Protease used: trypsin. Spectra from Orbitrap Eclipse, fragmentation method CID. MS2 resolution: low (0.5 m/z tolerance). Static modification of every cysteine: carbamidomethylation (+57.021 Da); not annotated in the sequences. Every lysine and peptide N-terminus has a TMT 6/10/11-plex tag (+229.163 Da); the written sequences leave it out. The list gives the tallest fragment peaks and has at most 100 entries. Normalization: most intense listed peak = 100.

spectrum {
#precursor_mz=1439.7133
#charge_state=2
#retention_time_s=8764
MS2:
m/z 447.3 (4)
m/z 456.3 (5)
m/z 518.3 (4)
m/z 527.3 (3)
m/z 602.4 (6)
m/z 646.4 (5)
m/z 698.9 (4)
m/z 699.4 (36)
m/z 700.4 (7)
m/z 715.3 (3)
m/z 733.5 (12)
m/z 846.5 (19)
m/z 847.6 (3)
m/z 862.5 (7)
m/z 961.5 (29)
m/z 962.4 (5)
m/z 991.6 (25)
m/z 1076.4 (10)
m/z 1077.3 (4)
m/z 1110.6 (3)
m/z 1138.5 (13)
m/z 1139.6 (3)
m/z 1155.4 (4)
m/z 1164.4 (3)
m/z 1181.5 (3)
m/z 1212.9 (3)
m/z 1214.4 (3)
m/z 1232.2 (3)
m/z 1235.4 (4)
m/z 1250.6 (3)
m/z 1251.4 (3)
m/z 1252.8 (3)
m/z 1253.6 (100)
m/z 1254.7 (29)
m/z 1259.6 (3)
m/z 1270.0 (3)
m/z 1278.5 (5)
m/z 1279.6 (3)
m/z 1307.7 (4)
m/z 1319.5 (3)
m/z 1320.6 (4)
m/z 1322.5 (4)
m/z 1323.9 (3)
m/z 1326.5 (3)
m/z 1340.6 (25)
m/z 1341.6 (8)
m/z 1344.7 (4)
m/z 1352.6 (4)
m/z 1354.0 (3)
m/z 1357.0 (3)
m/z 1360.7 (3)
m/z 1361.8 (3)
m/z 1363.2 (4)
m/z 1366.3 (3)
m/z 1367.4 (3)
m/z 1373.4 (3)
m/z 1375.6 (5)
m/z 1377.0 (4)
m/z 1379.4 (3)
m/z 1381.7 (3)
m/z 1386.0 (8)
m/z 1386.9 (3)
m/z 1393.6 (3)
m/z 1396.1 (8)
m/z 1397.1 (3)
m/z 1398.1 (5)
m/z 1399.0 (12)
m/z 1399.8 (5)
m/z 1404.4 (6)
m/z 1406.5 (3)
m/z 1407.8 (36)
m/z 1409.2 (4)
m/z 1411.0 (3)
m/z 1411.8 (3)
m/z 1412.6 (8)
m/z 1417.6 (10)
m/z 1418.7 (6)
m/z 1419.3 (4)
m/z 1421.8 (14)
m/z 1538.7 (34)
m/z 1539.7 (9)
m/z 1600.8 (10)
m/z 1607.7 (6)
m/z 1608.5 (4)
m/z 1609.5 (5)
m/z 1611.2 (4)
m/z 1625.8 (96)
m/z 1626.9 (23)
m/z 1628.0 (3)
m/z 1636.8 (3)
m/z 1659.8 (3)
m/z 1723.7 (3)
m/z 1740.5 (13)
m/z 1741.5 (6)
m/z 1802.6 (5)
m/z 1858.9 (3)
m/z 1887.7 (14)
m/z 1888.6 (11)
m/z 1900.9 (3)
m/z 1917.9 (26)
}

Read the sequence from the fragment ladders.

For precursor m/z 1439.7133 and charge 2+: neutral mass 2877.412 Da.

y series | from C-terminus | start H2O + H+ (19.018):
y2 447.3: +428.3 = possibly A + K(+229.16) (order not shown)
y3 518.3: +71.0 = A
y4 646.4: +128.1 = Q
y5 733.5: +87.1 = S
y6 846.5: +113.0 = L/I
y7 961.5: +115.0 = D
y8 1076.4: +114.9 = D
y ion 1278.5: +202.1 = possibly A + M, or D + S, or T + T (order not shown)
y ion 1538.7: +260.2 = possibly E + M, or F + L/I, or L/I + M(+15.99), or P + Y (order not shown)
y ion 1625.8: +87.1 = S
y ion 1740.5: +114.7 = D
y ion 1887.7: +147.2 = F
Delta mass, final y ion to intact peptide (MH+): 990.7 = an unresolved gap

b series, reading in from the N-terminus, initial value a proton (1.007):
b2 456.3: +455.3 = possibly E + P, or L/I + L/I, after taking off the terminal +229.16 (order not shown)
b3 527.3: +71.0 = A
b5 699.4: +172.1 = possibly A + T, or D + G (order not shown)
b6 862.5: +163.1 = Y
b7 991.6: +129.1 = E
b8 1138.5: +146.9 = F
b9 1253.6: +115.1 = D
b10 1340.6: +87.0 = S
b12 1600.8: +260.2 = possibly E + M, or F + L/I, or L/I + M(+15.99), or P + Y (order not shown)
b14 1917.9: +317.1 = possibly M + W (order not shown)

These steps get as far as <455.3>A<172.1>YEFDS<260.2><202.1>DDLSQA<428.3>, leaving the gaps open. L is written for L/I.

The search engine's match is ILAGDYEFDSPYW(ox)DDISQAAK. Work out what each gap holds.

The gap of 455.3 is (tmt)-IL, calculated 455.331.
The gap of 172.1 is GD, calculated 172.048.
The gap of 260.2 is PY, calculated 260.116.
The gap of 202.1 is W(ox), calculated 202.074.
The gap of 428.3 is AK(tmt), calculated 428.295.
The peptide's calculated mass is 2877.411 Da.

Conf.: 90%
Assignments: 447.3 (y_2) | 456.3 (b_2) | 518.3 (y_3) | 527.3 (b_3) | 646.4 (y_4) | 699.4 (b_5) | 700.4 (b_5 isotope) | 715.3 (y_5-H2O) | 733.5 (y_5) | 846.5 (y_6) | 847.6 (y_6 isotope) | 862.5 (b_6) | 961.5 (y_7) | 962.4 (y_7 isotope) | 991.6 (b_7) | 1076.4 (y_8) | 1077.3 (y_8 isotope) | 1110.6 (a_8) | 1138.5 (b_8) | 1139.6 (b_8 isotope) | 1253.6 (b_9) | 1254.7 (b_9 isotope) | 1278.5 (y_9) | 1279.6 (y_9 isotope) | 1340.6 (b_10) | 1341.6 (b_10 isotope) | 1538.7 (y_11) | 1539.7 (y_11 isotope) | 1600.8 (b_12) | 1607.7 (y_12-H2O) | 1608.5 (y_12-H2O isotope) | 1625.8 (y_12) | 1626.9 (y_12 isotope) | 1740.5 (y_13) | 1741.5 (y_13 isotope) | 1887.7 (y_14) | 1888.6 (y_14 isotope) | 1917.9 (b_14)